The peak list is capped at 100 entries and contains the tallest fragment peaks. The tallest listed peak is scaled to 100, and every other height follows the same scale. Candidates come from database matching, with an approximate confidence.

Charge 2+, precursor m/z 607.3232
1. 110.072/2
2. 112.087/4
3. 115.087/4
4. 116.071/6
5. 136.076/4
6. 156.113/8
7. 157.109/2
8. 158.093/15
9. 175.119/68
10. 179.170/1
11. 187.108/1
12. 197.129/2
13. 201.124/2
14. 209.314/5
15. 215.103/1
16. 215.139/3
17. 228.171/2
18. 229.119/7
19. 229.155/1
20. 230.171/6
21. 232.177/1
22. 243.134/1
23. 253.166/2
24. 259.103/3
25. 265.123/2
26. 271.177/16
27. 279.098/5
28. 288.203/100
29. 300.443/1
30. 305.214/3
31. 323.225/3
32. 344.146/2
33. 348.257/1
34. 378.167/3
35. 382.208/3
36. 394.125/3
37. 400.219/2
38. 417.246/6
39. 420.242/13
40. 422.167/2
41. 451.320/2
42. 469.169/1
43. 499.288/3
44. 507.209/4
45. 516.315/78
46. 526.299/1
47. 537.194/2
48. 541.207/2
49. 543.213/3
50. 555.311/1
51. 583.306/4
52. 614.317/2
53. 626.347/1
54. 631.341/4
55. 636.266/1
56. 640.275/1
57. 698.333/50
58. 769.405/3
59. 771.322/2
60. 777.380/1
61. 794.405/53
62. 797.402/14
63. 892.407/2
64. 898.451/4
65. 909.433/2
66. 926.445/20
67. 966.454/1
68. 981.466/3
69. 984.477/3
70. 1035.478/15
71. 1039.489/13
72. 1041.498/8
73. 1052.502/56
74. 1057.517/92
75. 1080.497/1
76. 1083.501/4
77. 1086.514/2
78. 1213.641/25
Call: (tmtpro)-DYDVEIR
Conf.: 99%
Mods: a TMTpro tag on the N-terminus; Elemental formula: C47[13C]7H85N11[15N]2O18; Precursor mass error: +0.6 ppm; Share of listed intensity explained: 65%; Bond coverage: 6 of 6; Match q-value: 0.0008; Source protein: Bis(5'-nucleosyl)-tetraphosphatase [asymmetrical] (NUDT2, P50583); Taxon: Homo sapiens; Order taken from the database: none
Labelled peaks: {"288.203": "y(2)", "516.315": "y(4)", "175.119": "y(1)", "794.405": "y(6)", "698.333": "b(3)", "1213.641": "parent", "926.445": "b(5)", "271.177": "y(2)-NH3", "158.093": "y(1)-NH3", "797.402": "b(4)", "420.242": "b(1)", "229.119": "internal VE", "417.246": "y(3)", "279.098": "internal YD", "898.451": "a(5)", "112.087": "R-NH3 immonium", "136.076": "Y immonium", "507.209": "internal YDVE", "583.306": "b(2)", "631.341": "y(5)", "378.167": "internal YDV", "215.139": "internal EI-CO", "305.214": "intact tag", "499.288": "y(4)-NH3", "769.405": "a(4)", "157.109": "y(1)-H2O", "344.146": "internal DVE", "614.317": "y(5)-NH3", "201.124": "internal VE-CO", "400.219": "y(3)-NH3", "187.108": "internal DV-CO", "555.311": "a(2)", "243.134": "internal EI", "777.380": "y(6)-NH3", "215.103": "internal DV"}

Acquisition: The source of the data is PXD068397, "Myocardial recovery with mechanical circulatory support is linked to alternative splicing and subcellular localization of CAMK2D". The sample was prepared from Homo sapiens. The proteins had been digested by trypsin. The experiment used Q Exactive HF-X as its mass spectrometer. Fragment m/z values are singly charged equivalents where a charge could be assigned, and as recorded otherwise.